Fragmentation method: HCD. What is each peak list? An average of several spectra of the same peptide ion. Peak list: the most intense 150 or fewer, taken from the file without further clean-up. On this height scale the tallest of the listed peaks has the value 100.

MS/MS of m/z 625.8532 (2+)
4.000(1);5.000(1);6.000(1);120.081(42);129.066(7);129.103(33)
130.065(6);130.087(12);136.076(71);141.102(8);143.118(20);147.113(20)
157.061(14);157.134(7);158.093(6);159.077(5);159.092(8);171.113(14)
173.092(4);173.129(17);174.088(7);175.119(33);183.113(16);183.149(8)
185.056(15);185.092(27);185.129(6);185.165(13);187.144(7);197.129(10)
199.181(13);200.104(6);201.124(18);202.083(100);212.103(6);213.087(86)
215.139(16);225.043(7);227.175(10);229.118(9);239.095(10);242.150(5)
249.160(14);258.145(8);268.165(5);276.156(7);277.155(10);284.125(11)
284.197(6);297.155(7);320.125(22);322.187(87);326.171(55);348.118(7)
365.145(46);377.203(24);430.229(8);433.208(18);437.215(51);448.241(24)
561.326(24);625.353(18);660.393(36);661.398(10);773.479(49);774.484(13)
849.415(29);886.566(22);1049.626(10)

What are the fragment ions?
147.113: y1, 276.156: y2, 377.203: y3, 448.241: y4, 561.326: y5, 660.393: y6, 773.479: y7, 886.566: y8, 1049.626: y9, 202.083: b2, 365.145: b3, 129.103: y1-H2O, 130.087: y1-NH3, 258.145: y2-H2O, 430.229: y4-H2O, 322.187: y6-NH3++, 185.056: b2-NH3, 348.118: b3-NH3, 174.088: a2, 157.134: int(LA-CO), 173.092: int(AT), 185.129: int(LA), 199.181: int(LI-CO), 227.175: int(LI), 249.160: int(YL-CO), 277.155: int(YL), 284.197: int(VLA), 136.076: Y immonium, 661.398: y6 isotope, 774.484: y7 isotope

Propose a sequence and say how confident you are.
SNYLIVLATEK - 99%

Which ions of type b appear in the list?
b2 and b3.

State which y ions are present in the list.
y1, y2, y3, y4, y5, y6, y7, y8 and y9.

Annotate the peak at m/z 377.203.
m/z 377.203, ion y3, the last 3 residues (TEK), charge 1+.